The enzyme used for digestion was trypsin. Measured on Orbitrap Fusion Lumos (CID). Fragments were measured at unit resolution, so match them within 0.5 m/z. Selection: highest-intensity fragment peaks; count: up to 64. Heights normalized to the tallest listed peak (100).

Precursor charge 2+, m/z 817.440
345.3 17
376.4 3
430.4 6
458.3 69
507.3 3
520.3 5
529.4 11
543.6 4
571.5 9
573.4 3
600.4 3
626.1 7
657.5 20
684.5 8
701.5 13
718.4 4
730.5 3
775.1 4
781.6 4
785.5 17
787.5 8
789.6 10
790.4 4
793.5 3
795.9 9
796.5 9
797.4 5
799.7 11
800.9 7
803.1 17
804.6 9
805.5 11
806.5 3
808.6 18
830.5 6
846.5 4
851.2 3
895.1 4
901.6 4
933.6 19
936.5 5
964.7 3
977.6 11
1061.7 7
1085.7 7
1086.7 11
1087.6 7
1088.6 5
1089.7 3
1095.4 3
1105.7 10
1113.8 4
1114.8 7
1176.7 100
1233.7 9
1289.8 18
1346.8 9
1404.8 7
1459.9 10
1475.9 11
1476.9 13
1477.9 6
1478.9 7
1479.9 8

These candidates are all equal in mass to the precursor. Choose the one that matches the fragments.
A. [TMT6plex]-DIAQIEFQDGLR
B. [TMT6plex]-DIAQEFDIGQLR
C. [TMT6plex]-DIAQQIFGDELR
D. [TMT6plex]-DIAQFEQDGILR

D; [TMT6plex]-DIAQFEQDGILR.

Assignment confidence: near certain, 99%
Fragment ions:
ion	m/z
y_10	1176.7
b_2 or y_4	458.3
b_4	657.5
b_6	933.6
y_11	1289.8
precursor-H2O^2+	808.6
b_1	345.3
y_6	701.5
y_8	977.6
b_3	529.4
b_11	1459.9
y_9	1105.7
b_5	804.6
b_9	1233.7
b_10	1346.8
y_6-NH3	684.5
b_5-NH3	787.5
b_7	1061.7
a_2	430.4
y_7	830.5
y_5	573.4